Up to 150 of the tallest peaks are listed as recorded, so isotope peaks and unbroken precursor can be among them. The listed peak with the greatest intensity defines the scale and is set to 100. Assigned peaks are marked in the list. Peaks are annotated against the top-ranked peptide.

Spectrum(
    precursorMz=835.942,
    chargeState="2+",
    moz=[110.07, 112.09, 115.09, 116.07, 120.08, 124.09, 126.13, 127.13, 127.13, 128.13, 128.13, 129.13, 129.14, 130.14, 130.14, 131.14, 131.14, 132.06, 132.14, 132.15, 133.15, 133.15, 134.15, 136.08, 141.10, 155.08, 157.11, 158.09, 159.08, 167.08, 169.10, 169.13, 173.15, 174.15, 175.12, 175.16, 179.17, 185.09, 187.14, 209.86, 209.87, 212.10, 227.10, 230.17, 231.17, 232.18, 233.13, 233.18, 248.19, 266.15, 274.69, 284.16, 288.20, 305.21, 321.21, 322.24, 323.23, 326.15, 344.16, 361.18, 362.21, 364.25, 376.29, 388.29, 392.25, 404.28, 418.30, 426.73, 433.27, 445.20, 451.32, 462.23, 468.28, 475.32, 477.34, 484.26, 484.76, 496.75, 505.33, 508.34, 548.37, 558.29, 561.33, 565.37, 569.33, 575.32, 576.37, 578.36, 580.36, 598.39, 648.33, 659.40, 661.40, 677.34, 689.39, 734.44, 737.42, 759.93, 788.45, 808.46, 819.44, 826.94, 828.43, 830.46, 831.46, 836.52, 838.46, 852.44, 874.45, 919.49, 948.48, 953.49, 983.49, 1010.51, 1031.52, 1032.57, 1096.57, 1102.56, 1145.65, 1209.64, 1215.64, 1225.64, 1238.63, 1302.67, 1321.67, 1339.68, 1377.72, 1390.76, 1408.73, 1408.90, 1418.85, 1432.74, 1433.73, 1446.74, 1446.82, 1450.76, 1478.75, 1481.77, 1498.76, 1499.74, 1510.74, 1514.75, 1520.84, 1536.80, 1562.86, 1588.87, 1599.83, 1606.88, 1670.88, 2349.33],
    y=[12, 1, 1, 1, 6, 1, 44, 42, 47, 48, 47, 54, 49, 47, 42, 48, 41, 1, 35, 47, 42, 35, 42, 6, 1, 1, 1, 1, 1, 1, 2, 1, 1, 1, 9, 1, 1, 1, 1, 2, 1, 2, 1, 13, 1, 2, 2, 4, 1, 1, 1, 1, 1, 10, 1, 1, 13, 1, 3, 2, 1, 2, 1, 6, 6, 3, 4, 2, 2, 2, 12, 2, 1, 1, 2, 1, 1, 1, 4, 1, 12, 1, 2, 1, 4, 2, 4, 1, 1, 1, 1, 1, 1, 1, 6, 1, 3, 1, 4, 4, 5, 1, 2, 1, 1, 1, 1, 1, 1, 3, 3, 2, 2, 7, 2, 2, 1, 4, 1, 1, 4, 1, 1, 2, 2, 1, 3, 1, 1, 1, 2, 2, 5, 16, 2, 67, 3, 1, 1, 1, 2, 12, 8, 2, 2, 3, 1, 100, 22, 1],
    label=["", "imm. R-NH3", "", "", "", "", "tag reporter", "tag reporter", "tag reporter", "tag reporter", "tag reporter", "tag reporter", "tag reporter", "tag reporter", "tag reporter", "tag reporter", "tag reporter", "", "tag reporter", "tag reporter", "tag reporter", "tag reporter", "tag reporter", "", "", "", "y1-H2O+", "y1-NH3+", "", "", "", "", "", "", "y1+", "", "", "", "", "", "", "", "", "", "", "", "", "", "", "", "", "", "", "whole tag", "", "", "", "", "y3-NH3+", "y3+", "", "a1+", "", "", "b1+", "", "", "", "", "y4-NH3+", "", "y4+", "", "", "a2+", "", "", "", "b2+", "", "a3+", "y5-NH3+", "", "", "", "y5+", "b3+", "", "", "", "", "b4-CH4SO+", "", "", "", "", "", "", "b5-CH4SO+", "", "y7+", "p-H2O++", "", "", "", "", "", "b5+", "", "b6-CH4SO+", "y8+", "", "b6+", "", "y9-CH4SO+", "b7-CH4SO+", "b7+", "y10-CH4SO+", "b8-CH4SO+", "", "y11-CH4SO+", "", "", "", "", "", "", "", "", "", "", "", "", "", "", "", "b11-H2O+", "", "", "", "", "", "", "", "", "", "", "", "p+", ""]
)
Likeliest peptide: (tmtpro)-SLAM(ox)EMILTGER
Match probability: 0.90
Chemical formula: C64[13C]7H124N16[15N]2O23S2; Calculated monoisotopic mass: 1669.8704 Da; Protein's organism: Python bivittatus; Order not fixed by the main ion series: G10-E11

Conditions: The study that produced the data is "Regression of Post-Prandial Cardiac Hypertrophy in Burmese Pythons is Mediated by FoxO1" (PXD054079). The sample analysed here came from Python bivittatus. Recorded for this sample: material: heart ventricle tissue; mixed: pooled feeding timepoints (TMT multiplex). Protease for the digest: trypsin. Instrument: Q Exactive HF-X. Fragment peaks have been charge-reduced to 1+ wherever their charge could be determined.